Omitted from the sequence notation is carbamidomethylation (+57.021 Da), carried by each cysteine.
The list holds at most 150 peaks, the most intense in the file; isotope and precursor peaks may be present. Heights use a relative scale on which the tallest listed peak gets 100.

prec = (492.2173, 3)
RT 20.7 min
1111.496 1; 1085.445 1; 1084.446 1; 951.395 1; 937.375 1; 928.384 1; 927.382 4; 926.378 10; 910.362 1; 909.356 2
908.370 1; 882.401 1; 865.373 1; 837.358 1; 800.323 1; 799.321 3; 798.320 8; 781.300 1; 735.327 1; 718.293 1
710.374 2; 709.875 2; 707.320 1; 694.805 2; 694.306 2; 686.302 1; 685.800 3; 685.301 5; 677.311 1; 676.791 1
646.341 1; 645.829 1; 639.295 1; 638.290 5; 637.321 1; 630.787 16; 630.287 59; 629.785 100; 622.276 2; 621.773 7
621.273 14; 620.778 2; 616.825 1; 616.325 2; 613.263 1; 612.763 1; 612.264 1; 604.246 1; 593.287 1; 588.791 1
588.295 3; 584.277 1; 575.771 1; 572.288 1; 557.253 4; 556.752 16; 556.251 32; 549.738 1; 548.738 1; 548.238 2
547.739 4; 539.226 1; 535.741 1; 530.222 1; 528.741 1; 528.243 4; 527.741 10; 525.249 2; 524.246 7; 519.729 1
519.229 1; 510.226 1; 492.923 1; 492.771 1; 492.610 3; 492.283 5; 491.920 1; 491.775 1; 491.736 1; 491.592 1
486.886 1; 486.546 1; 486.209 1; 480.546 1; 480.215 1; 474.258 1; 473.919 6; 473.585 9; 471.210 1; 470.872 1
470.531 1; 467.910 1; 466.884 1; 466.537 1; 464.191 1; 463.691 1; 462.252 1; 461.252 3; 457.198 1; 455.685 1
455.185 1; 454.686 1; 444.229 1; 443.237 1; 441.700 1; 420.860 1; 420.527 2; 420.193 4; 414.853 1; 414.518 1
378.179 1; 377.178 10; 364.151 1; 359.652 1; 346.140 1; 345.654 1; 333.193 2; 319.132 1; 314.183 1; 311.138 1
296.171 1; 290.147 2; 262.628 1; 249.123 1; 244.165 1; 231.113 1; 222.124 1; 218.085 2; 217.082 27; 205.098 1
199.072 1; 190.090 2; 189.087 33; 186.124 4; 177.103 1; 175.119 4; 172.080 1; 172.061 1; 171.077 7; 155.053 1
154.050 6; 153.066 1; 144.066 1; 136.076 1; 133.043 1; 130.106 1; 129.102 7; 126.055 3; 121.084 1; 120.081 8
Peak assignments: 175.119 is y1 +R, 290.147 is y2 +D, 377.178 is y3 +S, 524.246 is y4 +F, 262.628 is y4++, 638.290 is y5 +N, 798.320 is y6 +C, 926.378 is y7 +Q, 463.691 is y7++, 527.741 is y8++ +K, 1111.496 is y9 +G, 556.251 is y9++, 629.785 is y10++ +F, 420.193 is y10+++, 694.306 is y11++ +E, 217.082 is b2 +SE, 364.151 is b3 +F, 837.358 is b7, 951.395 is b8 +N, 311.138 is y5-NH3++, 781.300 is y6-NH3, 908.370 is y7-H2O, 909.356 is y7-NH3, 454.686 is y7-H2O++, 519.229 is y8-NH3++, 547.739 is y9-NH3++, 620.778 is y10-H2O++, 685.301 is y11-H2O++, 199.072 is b2-H2O, 346.140 is b3-H2O, 189.087 is a2, 486.209 is prec-H2O+++, 486.546 is prec-NH3+++, 177.103 is internal-FG-CO, 186.124 is internal-GK, 205.098 is internal-FG, 314.183 is internal-GKQ, 333.193 is internal-FGK, 461.252 is internal-FGKQ, 120.081 is imm F, 133.043 is imm C(cam), 121.084 is imm F isotope, 190.090 is a2 isotope, 218.085 is b2 isotope, 378.179 is y3 isotope, 420.527 is y10+++ isotope, 420.860 is y10+++ 2nd isotope, 455.185 is y7-H2O++ isotope, 455.685 is y7-H2O++ 2nd isotope, 462.252 is internal-FGKQ isotope, 464.191 is y7++ isotope, 519.729 is y8-NH3++ isotope, 525.249 is y4 isotope, 528.243 is y8++ isotope, 528.741 is y8++ 2nd isotope, 548.238 is y9-NH3++ isotope, 548.738 is y9-NH3++ 2nd isotope, 556.752 is y9++ isotope, 557.253 is y9++ 2nd isotope, 630.287 is y10++ isotope, 630.787 is y10++ 2nd isotope, 639.295 is y5 isotope, 685.800 is y11-H2O++ isotope, 686.302 is y11-H2O++ 2nd isotope, 694.805 is y11++ isotope, 799.321 is y6 isotope, 800.323 is y6 2nd isotope, 910.362 is y7-NH3 isotope, 927.382 is y7 isotope, 928.384 is y7 2nd isotope
Hits:
1. SEFGKQCNFSDR	confident
Molecular formula: C61H91N19O22S; Theoretical neutral mass: 1473.6307 Da; Bonds covered: 11 of 11

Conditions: The sample: run type: standard. Precursors were fragmented using HCD. The peptides are synthetic standards.